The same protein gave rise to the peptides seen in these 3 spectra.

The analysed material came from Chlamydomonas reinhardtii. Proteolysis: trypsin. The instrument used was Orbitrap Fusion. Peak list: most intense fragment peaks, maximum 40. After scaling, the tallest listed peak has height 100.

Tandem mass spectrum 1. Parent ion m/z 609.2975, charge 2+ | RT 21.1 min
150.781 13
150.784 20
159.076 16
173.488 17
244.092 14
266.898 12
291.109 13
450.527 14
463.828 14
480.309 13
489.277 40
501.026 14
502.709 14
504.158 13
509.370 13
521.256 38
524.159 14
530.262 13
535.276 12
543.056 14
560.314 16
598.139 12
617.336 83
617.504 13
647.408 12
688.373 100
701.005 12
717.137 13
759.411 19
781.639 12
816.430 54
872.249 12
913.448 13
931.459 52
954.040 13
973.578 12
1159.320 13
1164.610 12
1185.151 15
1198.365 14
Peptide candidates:
1. SAQDGAAGAAATAR | very high
Fragment matches:
159.076 b2
244.092 internal QD
489.277 y5
521.256 y12-H2O++
530.262 y12++
560.314 y6
617.336 y7
688.373 y8
759.411 y9
816.430 y10
913.448 y11-H2O
931.459 y11

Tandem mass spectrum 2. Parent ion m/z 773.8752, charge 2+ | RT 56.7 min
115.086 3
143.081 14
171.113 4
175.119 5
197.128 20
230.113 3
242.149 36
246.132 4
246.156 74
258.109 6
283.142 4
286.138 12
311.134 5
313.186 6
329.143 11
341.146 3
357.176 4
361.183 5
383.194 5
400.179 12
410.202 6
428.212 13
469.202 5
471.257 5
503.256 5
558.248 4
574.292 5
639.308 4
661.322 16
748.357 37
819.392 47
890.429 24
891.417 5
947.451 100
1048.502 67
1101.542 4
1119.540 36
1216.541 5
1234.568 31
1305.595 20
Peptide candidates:
1. AAVADATGAASSAAADAR | very high
Fragment matches:
115.086 a2
143.081 b2
171.113 internal AV
175.119 y1
230.113 internal ATG
242.149 b3
246.156 y2
258.109 internal ADA
286.138 internal VAD
313.186 b4
329.143 internal AAAD
357.176 internal AVAD
361.183 y3
410.202 y9++
428.212 b5
503.256 y5
574.292 y6
639.308 b8-H2O
661.322 y7
748.357 y8
819.392 y9
890.429 y10
947.451 y11
1048.502 y12
1119.540 y13
1216.541 y14-H2O
1234.568 y14
1305.595 y15

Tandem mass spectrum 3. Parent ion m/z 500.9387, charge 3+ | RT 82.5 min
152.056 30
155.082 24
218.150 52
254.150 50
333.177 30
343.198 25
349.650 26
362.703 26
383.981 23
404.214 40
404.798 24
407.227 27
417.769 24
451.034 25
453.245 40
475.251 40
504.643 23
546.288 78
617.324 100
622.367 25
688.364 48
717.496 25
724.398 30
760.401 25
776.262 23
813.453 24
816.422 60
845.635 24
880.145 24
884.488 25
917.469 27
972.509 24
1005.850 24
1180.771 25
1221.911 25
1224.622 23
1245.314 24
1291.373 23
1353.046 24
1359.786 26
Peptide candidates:
1. ATVAGALTGAAAAAADAK | very high
Fragment matches:
155.082 b2-H2O
218.150 y2
254.150 b3-H2O
333.177 y3
343.198 b4
404.214 y4
453.245 b6-H2O
475.251 y5
546.288 y6
617.324 y7
688.364 y8
724.398 b9-H2O
813.453 b10
816.422 y10
884.488 b11
917.469 y11

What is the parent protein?
Uncharacterized protein (CHLRE_06g263250v5, A0A2K3DMT2).